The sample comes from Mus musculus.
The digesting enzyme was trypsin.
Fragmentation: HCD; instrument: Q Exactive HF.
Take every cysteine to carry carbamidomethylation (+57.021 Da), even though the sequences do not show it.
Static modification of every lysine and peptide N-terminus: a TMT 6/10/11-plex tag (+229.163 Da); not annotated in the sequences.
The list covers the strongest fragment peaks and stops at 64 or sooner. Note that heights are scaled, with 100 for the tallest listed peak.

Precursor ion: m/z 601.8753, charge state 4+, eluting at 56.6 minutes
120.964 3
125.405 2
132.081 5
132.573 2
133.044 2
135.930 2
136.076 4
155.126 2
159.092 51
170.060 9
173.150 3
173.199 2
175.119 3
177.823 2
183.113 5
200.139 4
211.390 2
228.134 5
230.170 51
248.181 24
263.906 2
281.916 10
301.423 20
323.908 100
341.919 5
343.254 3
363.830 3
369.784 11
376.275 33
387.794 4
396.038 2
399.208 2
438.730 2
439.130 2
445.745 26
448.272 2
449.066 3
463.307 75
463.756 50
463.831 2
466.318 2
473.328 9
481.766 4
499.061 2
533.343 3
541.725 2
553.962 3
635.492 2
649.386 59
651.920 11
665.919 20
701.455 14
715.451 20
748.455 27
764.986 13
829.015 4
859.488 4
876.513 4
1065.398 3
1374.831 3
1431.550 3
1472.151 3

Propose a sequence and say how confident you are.
KKEEQVVQVWSK - 0.99

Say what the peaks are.
y1+ at 376.28; y2+ at 463.31; y3+ at 649.39; y4+ at 748.46; y5+ at 876.51; b5++ at 665.92; b6++ at 715.45; b7++ at 764.99; b8++ at 829.02; y5-NH3+ at 859.49; QV-CO internal at 200.14; QV internal at 228.13; immonium W at 159.09; cleaved tag at 230.17

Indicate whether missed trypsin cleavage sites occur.
2 skipped, after K1 and K2.

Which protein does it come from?
Protein PRRC2C (Prrc2c, Q3TLH4), residues 1673 to 1684.